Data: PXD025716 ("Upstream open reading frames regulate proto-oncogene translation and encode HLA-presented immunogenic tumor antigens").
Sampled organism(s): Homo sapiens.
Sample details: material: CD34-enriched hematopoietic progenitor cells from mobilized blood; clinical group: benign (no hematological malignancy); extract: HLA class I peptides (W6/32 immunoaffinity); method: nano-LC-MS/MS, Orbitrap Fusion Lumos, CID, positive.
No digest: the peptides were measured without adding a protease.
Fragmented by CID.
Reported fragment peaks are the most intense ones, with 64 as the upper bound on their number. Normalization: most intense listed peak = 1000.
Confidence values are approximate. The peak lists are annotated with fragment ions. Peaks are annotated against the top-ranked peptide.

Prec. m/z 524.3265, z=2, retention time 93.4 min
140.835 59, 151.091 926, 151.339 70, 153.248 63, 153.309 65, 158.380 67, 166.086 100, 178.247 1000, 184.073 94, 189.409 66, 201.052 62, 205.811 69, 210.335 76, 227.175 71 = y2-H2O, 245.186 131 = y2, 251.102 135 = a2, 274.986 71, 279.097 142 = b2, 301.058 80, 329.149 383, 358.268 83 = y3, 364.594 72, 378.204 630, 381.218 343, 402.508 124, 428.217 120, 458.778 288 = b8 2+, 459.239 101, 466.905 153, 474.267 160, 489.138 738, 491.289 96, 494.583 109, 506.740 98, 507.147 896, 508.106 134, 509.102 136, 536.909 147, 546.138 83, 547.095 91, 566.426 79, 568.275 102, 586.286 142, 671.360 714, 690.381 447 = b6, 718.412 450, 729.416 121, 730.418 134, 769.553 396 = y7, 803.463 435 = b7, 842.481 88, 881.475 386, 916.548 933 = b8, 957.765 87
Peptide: DYAKVLLLI (confidence 0.99)
PTMs: none
Elemental formula: C51H86N10O13
Calculated monoisotopic mass: 1046.6376 Da
Explained intensity: 24%
Cleavages seen: 4 of 8
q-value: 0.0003
Observed mass: 1046.638 Da
Stretches of unproven order: D1-Y2, A3-L6